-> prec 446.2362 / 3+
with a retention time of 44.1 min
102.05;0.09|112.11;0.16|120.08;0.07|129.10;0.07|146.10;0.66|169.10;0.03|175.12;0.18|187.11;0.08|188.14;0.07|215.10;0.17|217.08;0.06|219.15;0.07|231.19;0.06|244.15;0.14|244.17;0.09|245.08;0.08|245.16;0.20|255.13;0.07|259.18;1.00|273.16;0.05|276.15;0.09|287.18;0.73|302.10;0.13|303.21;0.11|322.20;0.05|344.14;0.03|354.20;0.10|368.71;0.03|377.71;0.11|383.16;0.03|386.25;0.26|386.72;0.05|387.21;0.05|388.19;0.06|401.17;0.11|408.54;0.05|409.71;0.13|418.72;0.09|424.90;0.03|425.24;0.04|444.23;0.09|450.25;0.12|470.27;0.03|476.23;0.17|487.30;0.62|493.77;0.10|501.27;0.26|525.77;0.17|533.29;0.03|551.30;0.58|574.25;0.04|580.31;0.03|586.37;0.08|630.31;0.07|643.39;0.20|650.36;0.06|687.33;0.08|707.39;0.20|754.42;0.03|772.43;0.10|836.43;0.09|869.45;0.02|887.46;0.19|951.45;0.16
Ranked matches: {"(+26.02)-IFVDEGVTM(+15.99)KR": 0.90}
Cleavages seen: 9 of 10; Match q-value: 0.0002; Precursor neutral mass: 1335.687 Da; Order not shown by the fragments: I1-F2
What each peak is: {"102.05": "Imm-E", "112.11": "a1", "120.08": "Imm-F", "175.12": "y1", "187.11": "int(VD-CO)", "215.10": "int(VD)", "217.08": "int(DE-CO)", "244.15": "y4-CH4SO(2+)", "245.08": "int(DE)", "259.18": "a2", "276.15": "y4(2+)", "287.18": "b2", "302.10": "int(DEG)", "303.21": "y2", "322.20": "y6-CH4SO(2+)", "344.14": "int(VDE)", "354.20": "y6(2+)", "386.25": "b3", "386.72": "y7-CH4SO(2+)", "401.17": "int(VDEG)", "409.71": "y7-H2O(2+)", "418.72": "y7(2+)", "424.90": "prec-CH4SO(3+)", "425.24": "prec-CH4SO(3+) iso1", "444.23": "y8-CH4SO(2+)", "450.25": "y3", "476.23": "y8(2+)", "487.30": "y4-CH4SO", "493.77": "y9-CH4SO(2+)", "501.27": "b4", "525.77": "y9(2+)", "533.29": "y4-H2O", "551.30": "y4", "586.37": "y5-CH4SO", "630.31": "b5", "643.39": "y6-CH4SO", "650.36": "y5", "687.33": "b6", "707.39": "y6", "772.43": "y7-CH4SO", "836.43": "y7", "887.46": "b8", "951.45": "y8"}

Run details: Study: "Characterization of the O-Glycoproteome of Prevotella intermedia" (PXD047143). Taxonomy: Prevotella intermedia ATCC 25611 = DSM 20706. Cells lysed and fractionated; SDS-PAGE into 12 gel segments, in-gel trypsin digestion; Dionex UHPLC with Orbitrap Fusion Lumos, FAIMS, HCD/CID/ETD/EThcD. Sample conditions: strain: ATCC 25611. Enzymatic digestion was performed using trypsin. For these measurements the instrument was Orbitrap Fusion Lumos.